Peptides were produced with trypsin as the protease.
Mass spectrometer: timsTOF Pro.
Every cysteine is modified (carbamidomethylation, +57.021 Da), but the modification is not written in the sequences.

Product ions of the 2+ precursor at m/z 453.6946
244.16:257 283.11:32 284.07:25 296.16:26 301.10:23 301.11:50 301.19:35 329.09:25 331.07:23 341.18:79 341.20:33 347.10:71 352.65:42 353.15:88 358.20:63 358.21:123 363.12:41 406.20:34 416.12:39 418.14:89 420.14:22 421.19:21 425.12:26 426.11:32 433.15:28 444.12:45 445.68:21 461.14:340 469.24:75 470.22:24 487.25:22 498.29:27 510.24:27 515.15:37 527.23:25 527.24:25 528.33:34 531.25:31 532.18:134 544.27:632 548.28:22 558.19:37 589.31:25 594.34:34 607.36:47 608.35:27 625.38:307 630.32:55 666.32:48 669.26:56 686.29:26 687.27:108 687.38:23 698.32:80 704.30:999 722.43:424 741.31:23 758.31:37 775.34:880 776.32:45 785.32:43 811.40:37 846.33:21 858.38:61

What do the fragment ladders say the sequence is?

The 2+ precursor at m/z 453.6946 corresponds to a neutral mass of 905.375 Da.

y series, reading in from the C-terminus, initial value water plus a proton (19.018):
y2 244.16: +225.14 = possibly K + P (order not shown)
y3 358.21: +114.05 = N
y4 487.25: +129.04 = E
y5 544.27: +57.02 = G
y6 704.30: +160.03 = C(+57.02)
y7 775.34: +71.04 = A
The whole peptide (MH+) lies 131.04 above the last y ion, matching M

b ladder from the N-terminus, baseline proton = 1.007:
b(n) 363.12: +362.11 = an unread stretch
b(n) 420.14: +57.02 = G

Sequence with mass gaps: MACGEN[gap 225.14].

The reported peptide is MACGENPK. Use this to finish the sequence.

- PK: calculated 225.148, observed 225.14
Its calculated mass is 905.374 Da, and the precursor gives 905.375.

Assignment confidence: near certain
Labelled peaks:
- y6, 704.30
- y7, 775.34
- y5, 544.27
- internal CGEN, 461.14
- y2, 244.16
- y3, 358.21
- y6-NH3, 687.27
- internal ACGE, 418.14
- y3-NH3, 341.18
- y4-H2O, 469.24
- internal CGE, 347.10
- internal GEN, 301.11
- y6 2+, 352.65
- b3, 363.12
- y7-NH3, 758.31
- internal GEN-H2O, 283.11
- y6-H2O, 686.29
- internal CGE-H2O, 329.09
- y5-NH3, 527.24
- y4-NH3, 470.22
- b4, 420.14
- y4, 487.25